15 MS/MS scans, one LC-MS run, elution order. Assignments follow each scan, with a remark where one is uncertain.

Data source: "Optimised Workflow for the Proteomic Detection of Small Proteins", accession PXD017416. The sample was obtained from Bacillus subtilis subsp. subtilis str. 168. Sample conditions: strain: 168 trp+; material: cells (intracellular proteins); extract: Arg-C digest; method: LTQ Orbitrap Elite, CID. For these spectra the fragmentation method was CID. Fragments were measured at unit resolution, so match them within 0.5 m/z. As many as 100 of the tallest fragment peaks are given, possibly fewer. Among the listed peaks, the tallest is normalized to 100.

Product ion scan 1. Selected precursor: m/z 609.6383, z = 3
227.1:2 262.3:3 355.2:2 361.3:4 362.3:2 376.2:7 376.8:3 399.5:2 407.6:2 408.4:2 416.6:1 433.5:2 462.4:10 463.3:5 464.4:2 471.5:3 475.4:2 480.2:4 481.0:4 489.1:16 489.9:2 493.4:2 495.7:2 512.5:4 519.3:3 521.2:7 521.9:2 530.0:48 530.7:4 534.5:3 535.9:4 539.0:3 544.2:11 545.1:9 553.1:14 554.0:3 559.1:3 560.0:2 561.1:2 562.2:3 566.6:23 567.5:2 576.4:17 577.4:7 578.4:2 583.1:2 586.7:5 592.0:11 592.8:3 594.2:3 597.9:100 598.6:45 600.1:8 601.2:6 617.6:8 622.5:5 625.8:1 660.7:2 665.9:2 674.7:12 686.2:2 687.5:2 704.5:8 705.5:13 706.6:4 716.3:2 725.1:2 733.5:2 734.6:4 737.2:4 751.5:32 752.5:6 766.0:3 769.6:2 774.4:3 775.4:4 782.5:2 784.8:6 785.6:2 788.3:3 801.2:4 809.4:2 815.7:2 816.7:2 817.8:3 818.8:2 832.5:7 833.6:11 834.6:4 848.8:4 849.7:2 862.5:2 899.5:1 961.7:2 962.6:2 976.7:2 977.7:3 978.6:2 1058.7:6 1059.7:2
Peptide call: EPKREEPQ[+0.9840]QQNTVSR - 55%; else EPKREEPQQ[+0.9840]QNTVSR - 15%; else EPKREEPQQQN[+0.9840]TVSR - 10%; else EPKREEPQQQNTVSR with an M+1 precursor - 10%
Protein match: Cell division protein FtsZ (ftsZ, P17865)
Taxon: Bacillus subtilis
Identified fragments (best match): 262.3 [y2]; 361.3 [y3]; 462.4 [y4]; 530.0 [y9^2+]; 576.4 [y5]; 577.4 [y5 isotope]; 622.5 [b5-H2O]; 674.7 [b11-H2O^2+]; 704.5 [y6]; 751.5 [b6-H2O]; 832.5 [y7]; 1058.7 [y9]; 1059.7 [y9 isotope]

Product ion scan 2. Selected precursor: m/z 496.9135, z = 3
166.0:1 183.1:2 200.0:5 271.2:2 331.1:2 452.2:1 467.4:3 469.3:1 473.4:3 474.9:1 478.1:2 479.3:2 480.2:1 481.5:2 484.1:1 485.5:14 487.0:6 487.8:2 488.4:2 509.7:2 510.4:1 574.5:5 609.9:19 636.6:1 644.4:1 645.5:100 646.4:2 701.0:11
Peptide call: AQAAETAEGIDKER - 90%
Bonds covered: 4 of 13
Protein match: ATP synthase epsilon chain (atpC, P37812)
Taxon: Bacillus subtilis
Identified fragments: 183.1 [b2-NH3]; 200.0 [b2]; 271.2 [b3]; 473.4 [y13^3+]; 574.5 [y10^2+]; 609.9 [y11^2+]; 645.5 [y12^2+]

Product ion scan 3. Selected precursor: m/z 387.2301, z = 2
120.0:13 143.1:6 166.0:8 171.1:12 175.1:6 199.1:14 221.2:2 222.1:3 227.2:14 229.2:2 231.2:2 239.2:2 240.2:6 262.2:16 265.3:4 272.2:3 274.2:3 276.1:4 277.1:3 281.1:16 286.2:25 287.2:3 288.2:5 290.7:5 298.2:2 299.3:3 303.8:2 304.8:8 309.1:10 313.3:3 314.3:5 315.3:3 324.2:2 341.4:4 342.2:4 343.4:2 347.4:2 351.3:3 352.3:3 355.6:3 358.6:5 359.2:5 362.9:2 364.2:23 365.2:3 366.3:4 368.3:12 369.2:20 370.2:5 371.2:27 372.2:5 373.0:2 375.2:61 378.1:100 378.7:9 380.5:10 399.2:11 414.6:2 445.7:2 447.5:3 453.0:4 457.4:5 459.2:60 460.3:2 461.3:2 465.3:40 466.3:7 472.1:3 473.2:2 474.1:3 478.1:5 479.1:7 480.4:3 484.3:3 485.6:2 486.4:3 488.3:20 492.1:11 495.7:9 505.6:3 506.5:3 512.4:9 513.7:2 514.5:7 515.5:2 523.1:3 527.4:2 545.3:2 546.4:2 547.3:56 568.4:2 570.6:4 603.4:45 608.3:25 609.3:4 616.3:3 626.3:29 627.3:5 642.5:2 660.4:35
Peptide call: IGDILSR - 75%; else LGDIISR - 20%
Leucine and isoleucine cannot be told apart here.
Identified fragments (best match): 143.1 [a2]; 171.1 [b2]; 175.1 [y1]; 262.2 [y2]; 286.2 [b3]; 371.2 [a4]; 375.2 [y3]; 378.1 [parent-H2O^2+]; 399.2 [b4]; 488.3 [y4]; 512.4 [b5]; 603.4 [y5]; 660.4 [y6]

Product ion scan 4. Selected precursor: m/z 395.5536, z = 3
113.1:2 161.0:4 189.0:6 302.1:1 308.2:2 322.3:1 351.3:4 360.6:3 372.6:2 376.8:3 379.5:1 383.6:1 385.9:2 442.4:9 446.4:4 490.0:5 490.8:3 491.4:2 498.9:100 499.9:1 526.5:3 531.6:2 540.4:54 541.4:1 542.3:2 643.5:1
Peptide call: GMINKVSHLVS - 99%
Bonds covered: 4 of 10
Protein match: Large ribosomal subunit protein uL30 (rpmD, P19947)
Taxon: Bacillus subtilis
Identified fragments: 161.0 [a2]; 189.0 [b2]; 360.6 [b10^3+]; 442.4 [y8^2+]; 498.9 [y9^2+]; 540.4 [b10^2+]; 542.3 [y5]

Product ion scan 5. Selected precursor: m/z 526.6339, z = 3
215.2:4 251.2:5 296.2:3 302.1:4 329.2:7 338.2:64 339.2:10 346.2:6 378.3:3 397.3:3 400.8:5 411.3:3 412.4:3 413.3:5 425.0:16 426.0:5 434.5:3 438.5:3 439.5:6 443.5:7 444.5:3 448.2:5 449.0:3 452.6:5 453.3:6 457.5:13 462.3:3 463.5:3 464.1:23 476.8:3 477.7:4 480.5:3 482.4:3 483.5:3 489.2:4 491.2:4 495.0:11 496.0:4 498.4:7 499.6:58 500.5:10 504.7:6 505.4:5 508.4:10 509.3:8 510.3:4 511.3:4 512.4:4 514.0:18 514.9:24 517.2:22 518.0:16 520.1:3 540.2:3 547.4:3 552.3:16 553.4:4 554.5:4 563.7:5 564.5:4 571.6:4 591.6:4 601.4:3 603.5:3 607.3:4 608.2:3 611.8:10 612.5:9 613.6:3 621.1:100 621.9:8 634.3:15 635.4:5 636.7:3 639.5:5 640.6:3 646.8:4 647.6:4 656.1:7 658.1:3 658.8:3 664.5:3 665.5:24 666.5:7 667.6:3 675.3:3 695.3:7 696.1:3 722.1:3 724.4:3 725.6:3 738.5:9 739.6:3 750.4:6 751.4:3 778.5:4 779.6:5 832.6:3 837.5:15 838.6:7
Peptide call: [+26.0157]-LKESKSTIIVDYR - 85%
Bonds covered: 7 of 12
Protein match: Large ribosomal subunit protein uL10 (rplJ, P42923)
Taxon: Bacillus subtilis
Identified fragments: 338.2 [y2]; 397.3 [b3]; 453.3 [y3]; 457.5 [b8^2+]; 514.0 [b9^2+]; 552.3 [y4]; 553.4 [y4 isotope]; 612.5 [b5]; 613.6 [b5 isotope]; 621.1 [b11^2+]; 665.5 [y5]; 666.5 [y5 isotope]; 778.5 [y6]

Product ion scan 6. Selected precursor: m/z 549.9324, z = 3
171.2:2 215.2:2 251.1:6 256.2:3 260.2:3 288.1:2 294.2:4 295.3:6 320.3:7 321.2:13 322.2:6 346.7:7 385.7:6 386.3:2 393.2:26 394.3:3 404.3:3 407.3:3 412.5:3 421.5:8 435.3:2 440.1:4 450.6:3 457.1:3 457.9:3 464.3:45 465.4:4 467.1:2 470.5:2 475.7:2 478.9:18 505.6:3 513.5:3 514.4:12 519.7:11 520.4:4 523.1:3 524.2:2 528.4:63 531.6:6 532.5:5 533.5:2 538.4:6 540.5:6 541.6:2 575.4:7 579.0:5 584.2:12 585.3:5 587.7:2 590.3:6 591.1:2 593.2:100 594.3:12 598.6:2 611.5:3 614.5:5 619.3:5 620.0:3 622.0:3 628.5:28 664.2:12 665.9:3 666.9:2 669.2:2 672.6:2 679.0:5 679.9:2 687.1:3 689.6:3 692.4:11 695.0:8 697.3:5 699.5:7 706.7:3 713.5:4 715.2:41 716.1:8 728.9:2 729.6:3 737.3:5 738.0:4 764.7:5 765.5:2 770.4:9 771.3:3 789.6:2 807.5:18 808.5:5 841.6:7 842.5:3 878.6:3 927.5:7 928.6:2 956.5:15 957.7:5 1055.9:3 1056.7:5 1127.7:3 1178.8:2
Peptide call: KMPDLNAADVEAAM[+15.9949]R - 99%
Bonds covered: 8 of 14
Protein match: Large ribosomal subunit protein uL11 (rplK, Q06796)
Taxon: Bacillus subtilis
Identified fragments: 260.2 [b2]; 385.7 [b7^2+]; 393.2 [y3]; 394.3 [y3 isotope]; 404.3 [y7^2+]; 421.5 [b8^2+]; 464.3 [y4]; 465.4 [y4 isotope]; 478.9 [b9^2+]; 519.7 [b10-H2O^2+ or b10-NH3^2+]; 528.4 [b10^2+]; 584.2 [b11-H2O^2+ or b11-NH3^2+]; 593.2 [y5 or b11^2+]; 628.5 [b12^2+]; 664.2 [b13^2+]; 692.4 [y6]; 770.4 [b7]; 771.3 [b7 isotope]; 807.5 [y7]; 808.5 [y7 isotope]; 841.6 [b8]; 842.5 [b8 isotope]; 878.6 [y8]; 956.5 [b9]; 957.7 [b9 isotope]

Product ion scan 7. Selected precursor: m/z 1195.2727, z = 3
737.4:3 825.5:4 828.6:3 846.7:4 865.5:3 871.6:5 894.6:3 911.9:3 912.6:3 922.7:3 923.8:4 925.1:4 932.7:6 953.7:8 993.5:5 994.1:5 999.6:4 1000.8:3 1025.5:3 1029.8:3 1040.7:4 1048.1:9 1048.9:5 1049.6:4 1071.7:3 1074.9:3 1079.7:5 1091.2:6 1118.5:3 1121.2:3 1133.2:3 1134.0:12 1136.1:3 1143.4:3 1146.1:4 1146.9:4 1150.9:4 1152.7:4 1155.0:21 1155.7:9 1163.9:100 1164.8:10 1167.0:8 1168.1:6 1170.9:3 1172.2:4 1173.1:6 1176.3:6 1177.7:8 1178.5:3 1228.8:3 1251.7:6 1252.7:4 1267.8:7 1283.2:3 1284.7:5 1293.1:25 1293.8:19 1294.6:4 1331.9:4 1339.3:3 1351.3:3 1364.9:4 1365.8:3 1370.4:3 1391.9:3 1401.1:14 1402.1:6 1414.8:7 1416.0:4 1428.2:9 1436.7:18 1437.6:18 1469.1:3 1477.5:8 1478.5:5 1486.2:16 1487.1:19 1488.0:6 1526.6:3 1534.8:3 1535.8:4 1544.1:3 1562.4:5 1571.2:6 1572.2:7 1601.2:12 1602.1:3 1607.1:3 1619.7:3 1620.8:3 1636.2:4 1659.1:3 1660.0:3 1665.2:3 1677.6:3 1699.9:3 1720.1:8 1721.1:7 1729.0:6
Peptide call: GQEGAGIVATDGEKLTAHKGQ[+0.9840]GLITEVFQNGELSK - 65%; else GQEGAGIVATDGEKLTAHKGQGLITEVFQN[+0.9840]GELSK - 20%
Positional isomers that this scan does not fully resolve.
Protein match: Amidophosphoribosyltransferase (purF, P00497)
Taxon: Bacillus subtilis
Identified fragments (best match): 1048.1 [y30^3+]; 1134.0 [y33^3+]; 1251.7 [y11]; 1252.7 [y11 isotope]; 1293.1 [y24^2+]; 1401.1 [y26^2+]; 1428.2 [y27-H2O^2+ or y27-NH3^2+]; 1436.7 [y27^2+]; 1486.2 [y28^2+]; 1534.8 [y14]

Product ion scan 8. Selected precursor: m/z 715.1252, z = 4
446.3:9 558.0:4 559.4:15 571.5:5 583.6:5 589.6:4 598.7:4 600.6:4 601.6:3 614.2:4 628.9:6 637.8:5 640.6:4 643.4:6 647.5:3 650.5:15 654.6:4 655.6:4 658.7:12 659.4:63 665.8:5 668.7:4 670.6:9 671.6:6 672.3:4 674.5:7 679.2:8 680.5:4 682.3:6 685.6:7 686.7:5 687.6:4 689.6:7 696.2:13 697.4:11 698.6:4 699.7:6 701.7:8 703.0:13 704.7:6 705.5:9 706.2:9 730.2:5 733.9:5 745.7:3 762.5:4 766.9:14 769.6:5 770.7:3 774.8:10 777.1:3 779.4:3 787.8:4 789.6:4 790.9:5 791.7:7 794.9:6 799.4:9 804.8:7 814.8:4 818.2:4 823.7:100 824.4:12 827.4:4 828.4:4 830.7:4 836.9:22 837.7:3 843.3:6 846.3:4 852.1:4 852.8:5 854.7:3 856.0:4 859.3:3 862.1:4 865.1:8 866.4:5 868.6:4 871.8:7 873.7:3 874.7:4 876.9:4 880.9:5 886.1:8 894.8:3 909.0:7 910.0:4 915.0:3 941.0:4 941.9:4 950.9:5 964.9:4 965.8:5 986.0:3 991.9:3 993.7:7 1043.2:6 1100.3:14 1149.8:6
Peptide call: MN[+0.9840]QKHSSDFVVIKAVEDGVNVIGLTR - 45%; else MNQ[+0.9840]KHSSDFVVIKAVEDGVNVIGLTR - 35%; else MNQKHSSDFVVIKAVEDGVN[+0.9840]VIGLTR - 5%; else MNQKHSSDFVVIKAVEDGVNVIGLTR with an M+1 precursor - 5%
Protein match: Transcription attenuation protein MtrB (mtrB, P19466)
Taxon: Bacillus subtilis
Identified fragments (best match): 446.3 [y4]; 559.4 [y5]; 658.7 [y6]; 696.2 [b19^3+]

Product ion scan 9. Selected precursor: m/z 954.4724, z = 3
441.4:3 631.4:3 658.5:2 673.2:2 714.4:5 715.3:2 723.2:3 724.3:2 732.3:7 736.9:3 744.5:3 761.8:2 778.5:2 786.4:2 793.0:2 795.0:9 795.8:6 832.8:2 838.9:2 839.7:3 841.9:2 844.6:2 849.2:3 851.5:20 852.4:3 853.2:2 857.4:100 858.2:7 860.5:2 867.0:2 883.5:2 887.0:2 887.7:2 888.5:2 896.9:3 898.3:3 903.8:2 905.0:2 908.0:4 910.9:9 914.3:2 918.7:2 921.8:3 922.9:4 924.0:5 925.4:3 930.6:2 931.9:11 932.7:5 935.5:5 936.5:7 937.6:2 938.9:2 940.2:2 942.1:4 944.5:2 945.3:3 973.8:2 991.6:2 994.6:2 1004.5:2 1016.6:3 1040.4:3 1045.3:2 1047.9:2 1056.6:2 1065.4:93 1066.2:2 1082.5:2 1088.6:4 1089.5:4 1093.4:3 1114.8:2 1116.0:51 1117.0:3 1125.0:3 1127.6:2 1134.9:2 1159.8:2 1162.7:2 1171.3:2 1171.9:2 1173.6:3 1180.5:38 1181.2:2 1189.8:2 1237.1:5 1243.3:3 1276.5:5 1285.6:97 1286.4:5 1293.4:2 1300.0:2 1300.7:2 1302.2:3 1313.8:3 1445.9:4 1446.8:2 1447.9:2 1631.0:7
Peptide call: MC[+57.0215]PIETPEGPNIGLINSLSSYAKVN[+0.9840]R - 70%; else MC[+57.0215]PIETPEGPNIGLIN[+0.9840]SLSSYAKVNR - 5%
Positional isomers that this scan does not fully resolve.
Identified fragments (best match): 631.4 [b5]; 732.3 [b6]; 851.5 [y24-H2O^3+]; 857.4 [y24^3+]; 910.9 [y25^3+]; 924.0 [y17^2+]; 925.4 [y8]; 1065.4 [y20^2+]; 1116.0 [y21^2+]; 1180.5 [y22^2+]; 1285.6 [y24^2+]

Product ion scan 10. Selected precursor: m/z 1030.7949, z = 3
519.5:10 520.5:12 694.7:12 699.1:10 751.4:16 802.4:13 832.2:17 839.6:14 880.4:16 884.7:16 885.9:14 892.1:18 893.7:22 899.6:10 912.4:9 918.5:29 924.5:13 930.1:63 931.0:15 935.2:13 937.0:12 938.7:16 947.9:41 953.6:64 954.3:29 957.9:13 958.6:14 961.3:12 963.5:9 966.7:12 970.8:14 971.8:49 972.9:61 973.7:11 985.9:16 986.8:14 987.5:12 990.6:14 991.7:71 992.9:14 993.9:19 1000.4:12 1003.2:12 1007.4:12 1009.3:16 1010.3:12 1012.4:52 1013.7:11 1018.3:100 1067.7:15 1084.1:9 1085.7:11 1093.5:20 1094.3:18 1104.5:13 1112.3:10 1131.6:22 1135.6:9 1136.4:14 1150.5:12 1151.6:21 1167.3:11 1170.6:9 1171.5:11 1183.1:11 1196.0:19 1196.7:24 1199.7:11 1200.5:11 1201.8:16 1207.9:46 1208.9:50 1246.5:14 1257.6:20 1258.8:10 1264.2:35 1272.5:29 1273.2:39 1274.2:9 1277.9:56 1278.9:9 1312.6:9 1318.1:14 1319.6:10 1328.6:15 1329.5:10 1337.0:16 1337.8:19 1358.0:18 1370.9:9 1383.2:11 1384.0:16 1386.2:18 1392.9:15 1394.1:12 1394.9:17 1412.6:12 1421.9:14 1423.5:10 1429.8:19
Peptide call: HEIEGHEPM[+15.9949]AVVAKLQEAFEEYC[+57.0215]EEV with an M+1 precursor - 60%; else HEIEGHEPM[+15.9949]AVVAKLQ[+0.9840]EAFEEYC[+57.0215]EEV - 15%
Deamidation and a 13C precursor both add about 1 Da.
Identified fragments (best match): 699.1 [y5]; 893.7 [b16^2+]; 971.8 [y16^2+]; 991.7 [b25^3+]; 1007.4 [y17^2+]; 1104.5 [y8]; 1131.6 [b20^2+]; 1196.0 [b21^2+]; 1246.5 [b11]; 1277.9 [b22^2+]; 1358.0 [b23^2+]

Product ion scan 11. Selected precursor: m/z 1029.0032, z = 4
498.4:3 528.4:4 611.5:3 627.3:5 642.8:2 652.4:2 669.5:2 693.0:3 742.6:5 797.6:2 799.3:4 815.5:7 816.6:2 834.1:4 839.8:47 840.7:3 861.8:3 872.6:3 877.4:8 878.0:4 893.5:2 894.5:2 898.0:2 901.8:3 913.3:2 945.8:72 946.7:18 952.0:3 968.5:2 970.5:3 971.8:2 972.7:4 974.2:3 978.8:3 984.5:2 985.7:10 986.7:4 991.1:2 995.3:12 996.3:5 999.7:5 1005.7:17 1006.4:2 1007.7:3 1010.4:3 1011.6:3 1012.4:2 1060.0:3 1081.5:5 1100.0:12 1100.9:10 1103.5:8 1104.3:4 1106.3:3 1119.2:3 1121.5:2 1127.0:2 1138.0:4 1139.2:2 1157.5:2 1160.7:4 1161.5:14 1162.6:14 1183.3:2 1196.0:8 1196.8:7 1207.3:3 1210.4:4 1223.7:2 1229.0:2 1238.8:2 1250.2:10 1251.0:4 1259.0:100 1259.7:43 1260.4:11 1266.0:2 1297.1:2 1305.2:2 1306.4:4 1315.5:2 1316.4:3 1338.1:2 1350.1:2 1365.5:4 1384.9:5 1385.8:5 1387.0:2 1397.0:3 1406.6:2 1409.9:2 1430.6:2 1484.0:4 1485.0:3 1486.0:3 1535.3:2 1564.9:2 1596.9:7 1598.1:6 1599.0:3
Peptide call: ISPMVTWGINPGMVLPVDSEVPAPESFSAEDDKKEAIR[+0.9840] - 65%
Identified fragments: 528.4 [b5]; 611.5 [b6-H2O]; 797.6 [b7-H2O]; 815.5 [b7]; 816.6 [b7 isotope]; 839.8 [y23^3+]; 872.6 [b8]; 945.8 [y17^2+ or b18-H2O^2+]; 985.7 [b9]; 986.7 [b9 isotope]; 1005.7 [y28^3+]; 1103.5 [b21-H2O^2+ or y20^2+]; 1196.0 [b23^2+ or y33^3+]; 1196.8 [b11]; 1250.2 [y23-H2O^2+]; 1259.0 [y23^2+]; 1365.5 [y25^2+]; 1384.9 [b13]; 1385.8 [b13 isotope]; 1484.0 [b14]; 1485.0 [b14 isotope]; 1596.9 [b15]

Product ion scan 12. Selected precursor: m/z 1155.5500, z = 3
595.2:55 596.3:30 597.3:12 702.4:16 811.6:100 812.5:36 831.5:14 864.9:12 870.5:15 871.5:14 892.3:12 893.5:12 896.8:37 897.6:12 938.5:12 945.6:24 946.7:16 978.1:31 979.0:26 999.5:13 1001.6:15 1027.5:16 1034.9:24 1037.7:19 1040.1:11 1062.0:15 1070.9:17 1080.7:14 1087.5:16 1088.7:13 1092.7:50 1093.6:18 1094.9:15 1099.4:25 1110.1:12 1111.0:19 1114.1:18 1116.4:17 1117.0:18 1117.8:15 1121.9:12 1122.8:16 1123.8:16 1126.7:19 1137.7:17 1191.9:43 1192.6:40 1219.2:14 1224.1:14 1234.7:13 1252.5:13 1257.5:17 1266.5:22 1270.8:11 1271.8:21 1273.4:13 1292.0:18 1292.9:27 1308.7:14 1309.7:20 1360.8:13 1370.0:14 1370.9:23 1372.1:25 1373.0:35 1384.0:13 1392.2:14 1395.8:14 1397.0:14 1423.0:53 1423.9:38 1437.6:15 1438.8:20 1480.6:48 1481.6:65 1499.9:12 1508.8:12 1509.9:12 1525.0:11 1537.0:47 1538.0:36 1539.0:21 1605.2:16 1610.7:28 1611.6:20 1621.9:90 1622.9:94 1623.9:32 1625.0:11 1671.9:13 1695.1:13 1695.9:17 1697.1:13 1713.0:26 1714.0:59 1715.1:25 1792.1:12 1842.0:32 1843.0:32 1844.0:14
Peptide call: DKFIDTC[+57.0215]AEWEIYGIPSFVVFNEGKEVNR with an M+2 precursor - 80%; else DKFIDTC[+57.0215]AEWEIYGIPSFVVFN[+0.9840]EGKEVNR with an M+1 precursor - 20%
Deamidation and a 13C precursor both add about 1 Da.
Protein match: Thioredoxin-like protein YtpP (ytpP, O34357)
Taxon: Bacillus subtilis
Identified fragments (best match): 702.4 [y6]; 811.6 [y14^2+]; 831.5 [y7]; 896.8 [y16^2+]; 945.6 [y8]; 946.7 [y8 isotope]; 978.1 [y17^2+]; 1034.9 [y18^2+]; 1080.7 [b9]; 1087.5 [b18^2+]; 1092.7 [y9]; 1093.6 [y9 isotope]; 1099.4 [y19^2+]; 1191.9 [y10]; 1266.5 [b10]; 1395.8 [b11]; 1423.0 [y24^2+]; 1480.6 [y25^2+]; 1508.8 [b12]; 1509.9 [b12 isotope]; 1525.0 [y13]; 1537.0 [y26^2+]; 1610.7 [y27^2+]; 1621.9 [y14]; 1622.9 [y14 isotope]; 1671.9 [b13]; 1792.1 [y16]; 1842.0 [b15]; 1843.0 [b15 isotope]

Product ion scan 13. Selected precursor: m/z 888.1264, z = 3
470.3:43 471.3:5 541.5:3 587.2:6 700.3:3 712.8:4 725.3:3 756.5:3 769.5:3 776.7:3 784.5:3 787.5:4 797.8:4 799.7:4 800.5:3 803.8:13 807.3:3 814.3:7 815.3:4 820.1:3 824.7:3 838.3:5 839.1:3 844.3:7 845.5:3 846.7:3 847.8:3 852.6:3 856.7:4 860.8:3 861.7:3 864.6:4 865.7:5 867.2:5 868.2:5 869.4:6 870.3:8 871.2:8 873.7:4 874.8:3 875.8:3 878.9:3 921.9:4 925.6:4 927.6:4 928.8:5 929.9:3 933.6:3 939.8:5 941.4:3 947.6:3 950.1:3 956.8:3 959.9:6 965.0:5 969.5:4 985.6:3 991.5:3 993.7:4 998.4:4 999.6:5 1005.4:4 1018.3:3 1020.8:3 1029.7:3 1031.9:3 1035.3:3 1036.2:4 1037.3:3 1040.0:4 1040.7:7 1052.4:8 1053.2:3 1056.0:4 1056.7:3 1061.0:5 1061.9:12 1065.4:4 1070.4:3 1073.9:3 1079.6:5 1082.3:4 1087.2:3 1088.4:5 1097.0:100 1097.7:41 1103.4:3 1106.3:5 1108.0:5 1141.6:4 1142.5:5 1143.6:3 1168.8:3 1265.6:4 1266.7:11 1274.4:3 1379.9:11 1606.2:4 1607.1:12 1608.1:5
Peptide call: LPSAAIIQ[+0.9840]DAADVLNISADELAPPEK - 25%; else LPSAAIIQDAADVLN[+0.9840]ISADELAPPEK - 5%
Identified fragments (best match): 470.3 [y4]; 471.3 [y4 isotope]; 541.5 [y5]; 803.8 [b16^2+]; 969.5 [y9]; 1052.4 [b11 or b21-H2O^2+]; 1056.7 [y10]; 1061.9 [b21^2+]; 1097.0 [b22^2+]; 1266.7 [b13]; 1379.9 [b14]; 1607.1 [b16]; 1608.1 [b16 isotope]

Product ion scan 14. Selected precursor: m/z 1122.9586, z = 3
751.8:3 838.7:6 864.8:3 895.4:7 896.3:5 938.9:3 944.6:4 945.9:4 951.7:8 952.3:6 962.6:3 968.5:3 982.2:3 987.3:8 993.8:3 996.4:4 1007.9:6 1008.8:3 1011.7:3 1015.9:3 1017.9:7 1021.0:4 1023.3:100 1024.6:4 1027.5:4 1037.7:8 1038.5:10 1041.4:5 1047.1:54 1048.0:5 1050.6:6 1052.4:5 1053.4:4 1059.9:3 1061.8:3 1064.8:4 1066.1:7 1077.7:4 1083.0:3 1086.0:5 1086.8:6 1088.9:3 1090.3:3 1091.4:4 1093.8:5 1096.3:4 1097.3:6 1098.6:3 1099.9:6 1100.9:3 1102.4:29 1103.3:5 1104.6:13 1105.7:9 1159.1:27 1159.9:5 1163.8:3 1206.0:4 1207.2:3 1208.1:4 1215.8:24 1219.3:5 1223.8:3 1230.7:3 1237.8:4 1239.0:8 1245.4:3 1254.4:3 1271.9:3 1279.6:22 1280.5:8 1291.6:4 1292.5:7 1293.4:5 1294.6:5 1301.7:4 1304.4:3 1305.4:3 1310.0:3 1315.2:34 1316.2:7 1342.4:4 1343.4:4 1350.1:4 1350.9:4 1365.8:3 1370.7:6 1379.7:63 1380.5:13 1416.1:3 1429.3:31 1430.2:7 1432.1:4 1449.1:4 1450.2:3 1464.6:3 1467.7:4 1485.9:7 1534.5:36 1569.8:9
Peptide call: VEAPLVEAQLIETALLNIVNYQ[+0.9840]TLIATKAAR - 45%; else VEAPLVEAQLIETALLN[+0.9840]IVNYQTLIATKAAR - 25%; else VEAPLVEAQLIETALLNIVN[+0.9840]YQTLIATKAAR - 20%
Positional isomers that this scan does not fully resolve.
Protein match: Nicotinate phosphoribosyltransferase (pncB, O32090)
Taxon: Bacillus subtilis
Identified fragments (best match): 944.6 [y9]; 1023.3 [y28^3+]; 1038.5 [y19^2+]; 1047.1 [y29^3+]; 1050.6 [b10]; 1102.4 [y20^2+]; 1159.1 [y21^2+]; 1215.8 [y22^2+]; 1279.6 [y23^2+]; 1315.2 [y24^2+]; 1379.7 [y25^2+]; 1429.3 [y26^2+]; 1534.5 [y28^2+]; 1569.8 [y29^2+]

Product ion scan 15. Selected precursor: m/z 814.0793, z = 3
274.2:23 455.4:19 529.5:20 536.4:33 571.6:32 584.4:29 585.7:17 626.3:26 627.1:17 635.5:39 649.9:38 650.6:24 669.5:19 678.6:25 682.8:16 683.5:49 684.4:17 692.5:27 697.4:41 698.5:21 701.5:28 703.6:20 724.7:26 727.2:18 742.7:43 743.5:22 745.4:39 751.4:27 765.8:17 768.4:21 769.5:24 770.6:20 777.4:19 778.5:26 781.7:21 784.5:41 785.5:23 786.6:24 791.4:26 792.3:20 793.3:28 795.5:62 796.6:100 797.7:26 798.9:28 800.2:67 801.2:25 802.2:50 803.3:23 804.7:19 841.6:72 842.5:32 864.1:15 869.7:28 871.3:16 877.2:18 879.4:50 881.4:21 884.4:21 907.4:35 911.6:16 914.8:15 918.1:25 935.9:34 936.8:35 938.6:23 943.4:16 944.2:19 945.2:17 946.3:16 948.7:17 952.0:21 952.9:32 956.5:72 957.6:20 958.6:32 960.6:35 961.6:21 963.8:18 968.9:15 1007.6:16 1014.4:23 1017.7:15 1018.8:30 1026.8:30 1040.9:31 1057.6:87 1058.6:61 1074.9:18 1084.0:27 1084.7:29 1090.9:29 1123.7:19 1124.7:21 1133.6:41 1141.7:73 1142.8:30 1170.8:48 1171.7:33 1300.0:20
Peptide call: FIVSGHGIFVIQ[+0.9840]GQDGTFFDVR - 75%; else FIVSGHGIFVIQGQ[+0.9840]DGTFFDVR - 15%
Positional isomers that this scan does not fully resolve.
Protein match: Acireductone dioxygenase (mtnD, O31669)
Taxon: Bacillus subtilis
Identified fragments (best match): 274.2 [y2]; 529.5 [b10^2+]; 536.4 [y4]; 571.6 [y10^2+]; 683.5 [y5]; 684.4 [y5 isotope]; 692.5 [y12^2+]; 784.5 [y6]; 785.5 [y6 isotope]; 841.6 [y7]; 842.5 [y7 isotope]; 879.4 [b17^2+]; 944.2 [b18-H2O^2+]; 952.9 [b18^2+]; 956.5 [y8]; 957.6 [y8 isotope]; 958.6 [b9]; 1026.8 [b19^2+]; 1040.9 [y19^2+]; 1057.6 [b10]; 1058.6 [b10 isotope]; 1084.7 [y9]; 1090.9 [y20^2+]; 1123.7 [y10-H2O]; 1124.7 [b21-H2O^2+ or y10-NH3]; 1133.6 [b21^2+]; 1141.7 [y10]; 1142.8 [y10 isotope]; 1170.8 [b11]; 1171.7 [b11 isotope]